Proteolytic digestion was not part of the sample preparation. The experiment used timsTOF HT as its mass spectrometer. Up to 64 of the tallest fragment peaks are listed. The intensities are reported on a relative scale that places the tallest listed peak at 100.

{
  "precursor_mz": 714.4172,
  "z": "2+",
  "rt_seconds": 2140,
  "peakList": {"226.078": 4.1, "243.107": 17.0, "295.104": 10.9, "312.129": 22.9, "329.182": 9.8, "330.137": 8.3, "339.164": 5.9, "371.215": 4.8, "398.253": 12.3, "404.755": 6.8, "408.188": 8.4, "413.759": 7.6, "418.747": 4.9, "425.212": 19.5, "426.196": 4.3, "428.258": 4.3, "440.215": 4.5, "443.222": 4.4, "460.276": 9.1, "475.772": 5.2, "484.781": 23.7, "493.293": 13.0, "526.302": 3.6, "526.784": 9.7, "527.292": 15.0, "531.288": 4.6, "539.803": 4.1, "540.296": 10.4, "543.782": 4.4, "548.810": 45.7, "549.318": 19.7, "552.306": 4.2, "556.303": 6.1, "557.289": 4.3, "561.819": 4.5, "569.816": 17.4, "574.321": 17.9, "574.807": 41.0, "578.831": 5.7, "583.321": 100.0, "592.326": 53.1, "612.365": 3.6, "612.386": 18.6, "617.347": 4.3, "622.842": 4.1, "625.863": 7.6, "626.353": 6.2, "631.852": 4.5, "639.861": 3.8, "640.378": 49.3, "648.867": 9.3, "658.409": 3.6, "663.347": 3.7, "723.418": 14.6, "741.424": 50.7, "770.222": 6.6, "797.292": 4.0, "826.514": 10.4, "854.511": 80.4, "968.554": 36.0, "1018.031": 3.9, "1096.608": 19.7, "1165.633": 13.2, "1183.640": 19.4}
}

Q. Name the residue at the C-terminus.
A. Leucine or isoleucine, i.e. L/I.

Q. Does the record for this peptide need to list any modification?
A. No reportable modification.

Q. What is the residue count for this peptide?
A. A total of 13 residues.

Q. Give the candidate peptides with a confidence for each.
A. AGIREITINQSLL
How sure: high, 99%
Other contenders: none

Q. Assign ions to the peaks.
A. 583.321 = b11-H2O++, 854.511 = b8, 592.326 = b11++, 741.424 = b7, 640.378 = b6, 548.810 = b10++, 968.554 = b9, 484.781 = b9++, 1096.608 = b10, 1183.640 = b11, 612.386 = a6, 574.321 = y5, 243.107 = int. NQ, 527.292 = b5, 723.418 = b7-H2O, 1165.633 = b11-H2O, 398.253 = b4, 540.296 = b10-NH3++, 826.514 = a8, 329.182 = int. TIN, 648.867 = b12++, 460.276 = y4, 556.303 = y5-H2O, 475.772 = b9-H2O++, 371.215 = b7++, 443.222 = int. INQS, 557.289 = y5-NH3, 539.803 = b10-H2O++, 639.861 = b12-H2O++

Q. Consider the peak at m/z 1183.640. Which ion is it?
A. At m/z 1183.640: b11, corresponding to the first 11 residues (AGIREITINQS), charge 1+.